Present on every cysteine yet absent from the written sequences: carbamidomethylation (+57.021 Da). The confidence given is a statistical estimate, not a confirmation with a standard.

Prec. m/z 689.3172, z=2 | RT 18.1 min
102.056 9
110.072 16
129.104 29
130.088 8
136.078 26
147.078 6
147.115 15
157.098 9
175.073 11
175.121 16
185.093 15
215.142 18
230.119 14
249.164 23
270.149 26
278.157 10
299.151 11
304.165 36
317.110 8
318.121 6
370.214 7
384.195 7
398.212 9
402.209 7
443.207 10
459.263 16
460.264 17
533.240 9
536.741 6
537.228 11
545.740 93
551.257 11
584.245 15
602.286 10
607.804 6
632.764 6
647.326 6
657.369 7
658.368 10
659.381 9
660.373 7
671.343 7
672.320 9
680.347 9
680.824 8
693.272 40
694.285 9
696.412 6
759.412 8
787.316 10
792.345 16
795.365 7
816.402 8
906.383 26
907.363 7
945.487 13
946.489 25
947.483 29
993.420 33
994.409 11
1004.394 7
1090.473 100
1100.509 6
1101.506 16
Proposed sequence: SSLPSNVCNDER 99%
Chemical formula: C53H88N18O23S; Theoretical neutral mass: 1376.5990 Da; Precursor mass error: +15.1 ppm; Intensity explained: 47%; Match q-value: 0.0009; Taxon: Homo sapiens; Peptide ends: one end was not made by the enzyme; Order not shown by the fragments: N9-D10
Interpreted peaks: y1 = 175.121; y2 = 304.165; y4 = 533.240; y5 = 693.272; y6 = 792.345; y7 = 906.383; y8 = 993.420; y9 = 1090.473; y9(2+) = 545.740; y10(2+) = 602.286; b2 = 175.073; y9-H2O(2+) = 536.741; y9-NH3(2+) = 537.228; b3-H2O = 270.149; a2 = 147.078; int(PS-CO) = 157.098; int(PS) = 185.093; imm. E = 102.056

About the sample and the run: This sample is of Homo sapiens origin. Conditions of this sample: strain: HK-2; material: cells; treatment: sodium oxalate. Enzyme used for proteolysis: trypsin. Fragmentation by HCD; spectra measured on Q Exactive.